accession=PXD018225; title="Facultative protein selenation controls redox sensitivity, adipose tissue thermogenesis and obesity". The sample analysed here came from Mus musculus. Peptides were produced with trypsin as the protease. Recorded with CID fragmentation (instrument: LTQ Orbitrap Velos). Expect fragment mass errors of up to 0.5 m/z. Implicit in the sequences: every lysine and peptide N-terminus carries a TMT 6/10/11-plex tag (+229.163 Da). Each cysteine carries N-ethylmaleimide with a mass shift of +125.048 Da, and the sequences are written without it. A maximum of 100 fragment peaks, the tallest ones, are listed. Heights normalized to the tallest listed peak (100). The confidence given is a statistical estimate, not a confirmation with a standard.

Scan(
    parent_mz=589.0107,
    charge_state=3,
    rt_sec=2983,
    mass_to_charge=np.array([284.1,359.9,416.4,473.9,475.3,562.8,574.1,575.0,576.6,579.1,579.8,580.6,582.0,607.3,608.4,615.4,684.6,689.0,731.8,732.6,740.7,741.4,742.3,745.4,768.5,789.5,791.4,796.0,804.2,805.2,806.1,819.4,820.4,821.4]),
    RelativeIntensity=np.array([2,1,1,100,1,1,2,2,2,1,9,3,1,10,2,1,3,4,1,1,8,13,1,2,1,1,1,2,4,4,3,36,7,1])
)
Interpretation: MKIDPDAFITR
Conf.: 99%
PTMs: only the fixed ones | Calculated mass: 1764.0010 Da | Mass error: +5.3 ppm | Matched intensity: 73% | Bond coverage: 4 of 10 | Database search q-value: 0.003 | Source protein: Stalled ribosome sensor GCN1 (Gcn1, E9PVA8) | Organism: Mus musculus
Peaks accounted for: {"y5": 607.3, "y7": 819.4, "b4^2": 473.9, "b6^2": 579.8, "b8^2": 689.0, "b9^2": 745.4, "y5+i": 608.4, "y7+i": 820.4}